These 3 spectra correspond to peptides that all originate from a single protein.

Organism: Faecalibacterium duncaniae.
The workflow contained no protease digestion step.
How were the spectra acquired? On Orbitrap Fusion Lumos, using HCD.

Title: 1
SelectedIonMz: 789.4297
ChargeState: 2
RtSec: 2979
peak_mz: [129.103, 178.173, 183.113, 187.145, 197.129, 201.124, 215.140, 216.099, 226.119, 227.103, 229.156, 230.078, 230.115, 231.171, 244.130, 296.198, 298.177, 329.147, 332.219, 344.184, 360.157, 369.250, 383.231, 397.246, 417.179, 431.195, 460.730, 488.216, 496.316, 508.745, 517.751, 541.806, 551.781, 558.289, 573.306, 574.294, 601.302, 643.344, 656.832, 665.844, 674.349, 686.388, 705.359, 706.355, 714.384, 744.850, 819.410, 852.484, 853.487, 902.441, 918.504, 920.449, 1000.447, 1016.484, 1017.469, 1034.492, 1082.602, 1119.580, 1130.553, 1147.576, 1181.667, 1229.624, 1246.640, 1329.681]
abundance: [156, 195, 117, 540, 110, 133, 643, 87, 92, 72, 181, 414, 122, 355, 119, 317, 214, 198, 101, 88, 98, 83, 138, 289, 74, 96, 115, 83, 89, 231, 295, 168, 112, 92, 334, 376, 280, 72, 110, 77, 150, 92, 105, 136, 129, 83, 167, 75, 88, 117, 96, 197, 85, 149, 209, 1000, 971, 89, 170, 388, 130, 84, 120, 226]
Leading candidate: DNVKTFNTNIVTLV, 99%
Fragment annotation: 231.17 y2 | 332.22 y3 | 230.08 b2 | 329.15 b3 | 558.29 b5 | 705.36 b6 | 819.41 b7 | 920.45 b8 | 460.73 b8^2+ | 1034.49 b9 | 517.75 b9^2+ | 1147.58 b10 | 574.29 b10^2+ | 1246.64 b11 | 674.35 b12^2+ | 902.44 b8-H2O | 1016.48 b9-H2O | 1017.47 b9-NH3 | 508.75 b9-H2O^2+ | 1130.55 b10-NH3 | 1229.62 b11-NH3 | 1329.68 b12-H2O | 665.84 b12-NH3^2+ | 1119.58 a10 | 183.11 int. VT-H2O | 187.15 int. TL-CO | 197.13 int. TL-H2O | 201.12 int. VT | 215.14 int. TL | 216.10 int. NT

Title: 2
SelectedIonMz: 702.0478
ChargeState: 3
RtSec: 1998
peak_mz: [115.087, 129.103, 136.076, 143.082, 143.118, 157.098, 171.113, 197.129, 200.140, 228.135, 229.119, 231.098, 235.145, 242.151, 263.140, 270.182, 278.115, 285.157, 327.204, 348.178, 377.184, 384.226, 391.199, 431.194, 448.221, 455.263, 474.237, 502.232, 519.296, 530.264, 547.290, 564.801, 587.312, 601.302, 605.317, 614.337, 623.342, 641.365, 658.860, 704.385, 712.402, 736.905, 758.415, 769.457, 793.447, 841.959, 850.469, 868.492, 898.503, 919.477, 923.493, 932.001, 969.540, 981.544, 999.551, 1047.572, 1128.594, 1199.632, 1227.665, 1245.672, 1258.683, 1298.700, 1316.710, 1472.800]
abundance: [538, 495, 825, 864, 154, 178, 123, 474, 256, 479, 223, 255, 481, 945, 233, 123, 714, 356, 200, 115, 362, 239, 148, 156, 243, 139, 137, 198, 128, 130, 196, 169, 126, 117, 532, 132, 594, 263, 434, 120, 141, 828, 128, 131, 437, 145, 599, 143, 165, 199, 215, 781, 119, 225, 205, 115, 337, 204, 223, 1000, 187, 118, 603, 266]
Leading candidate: AAVYNLGVAPTKNTVKETEV, 99%
Fragment annotation: 348.18 y3 | 605.32 y5 | 704.39 y6 | 919.48 y8 | 1047.57 y9 | 1245.67 y11 | 623.34 y11^2+ | 1316.71 y12 | 658.86 y12^2+ | 1472.80 y14 | 736.91 y14^2+ | 793.45 y15^2+ | 850.47 y16^2+ | 932.00 y17^2+ | 981.54 y18^2+ | 143.08 b2 | 242.15 b3 | 229.12 y2-H2O | 587.31 y5-H2O | 1227.67 y11-H2O | 1298.70 y12-H2O | 841.96 y16-NH3^2+ | 923.49 y17-NH3^2+ | 502.23 b5-NH3 | 614.34 b6-H2O | 115.09 a2 | 129.10 int. GV-CO | 143.12 int. AV-CO | 157.10 int. GV | 171.11 int. AV | 200.14 int. NL-CO | 228.14 int. NL | 231.10 int. ET | 235.15 int. VY-CO | 263.14 int. VY | 270.18 int. LGV | 278.12 int. YN | 285.16 int. NLG | 327.20 int. PTK | 377.18 int. VYN | 384.23 int. NLGV | 391.20 int. YNL | 448.22 int. AVYN | 641.37 int. PTKNTV | 136.08 immonium Y

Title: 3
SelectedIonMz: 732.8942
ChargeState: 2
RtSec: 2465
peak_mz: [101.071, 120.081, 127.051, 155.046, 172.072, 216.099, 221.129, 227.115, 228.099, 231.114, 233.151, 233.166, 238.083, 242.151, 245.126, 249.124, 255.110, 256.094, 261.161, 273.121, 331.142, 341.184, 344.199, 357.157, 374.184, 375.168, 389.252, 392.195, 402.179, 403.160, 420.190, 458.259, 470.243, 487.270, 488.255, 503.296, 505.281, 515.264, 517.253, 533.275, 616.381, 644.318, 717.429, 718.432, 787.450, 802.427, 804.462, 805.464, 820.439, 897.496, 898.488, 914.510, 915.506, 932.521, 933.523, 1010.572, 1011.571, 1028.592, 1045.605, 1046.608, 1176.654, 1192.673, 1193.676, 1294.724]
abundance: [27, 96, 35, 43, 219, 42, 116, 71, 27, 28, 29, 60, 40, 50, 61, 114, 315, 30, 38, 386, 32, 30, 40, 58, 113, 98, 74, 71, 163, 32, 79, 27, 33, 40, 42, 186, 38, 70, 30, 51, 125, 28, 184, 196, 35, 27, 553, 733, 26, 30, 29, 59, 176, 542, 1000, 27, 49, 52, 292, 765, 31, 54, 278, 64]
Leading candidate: GNTFLQSTINRTI, 99%
Fragment annotation: 233.15 y2 | 389.25 y3 | 503.30 y4 | 616.38 y5 | 717.43 y6 | 804.46 y7 | 932.52 y8 | 1045.61 y9 | 1192.67 y10 | 172.07 b2 | 273.12 b3 | 420.19 b4 | 533.28 b5 | 914.51 y8-H2O | 155.05 b2-NH3 | 255.11 b3-H2O | 256.09 b3-NH3 | 402.18 b4-H2O | 403.16 b4-NH3 | 515.26 b5-H2O | 245.13 a3 | 392.20 a4 | 505.28 a5 | 216.10 int. NT | 221.13 int. TF-CO | 231.11 int. TF-H2O | 233.17 int. FL-CO | 242.15 int. LQ | 249.12 int. TF | 261.16 int. FL | 101.07 immonium Q | 120.08 immonium F

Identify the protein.
Microbial anti-inflammatory molecule (FAEPRAA2165_01342, C7H4X2).

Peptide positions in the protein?
DNVKTFNTNIVTLV (39-52), GNTFLQSTINRTI (53-65), AAVYNLGVAPTKNTVKETEV (112-131).

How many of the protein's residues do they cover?
covered=47; length=135 residues; coverage=35%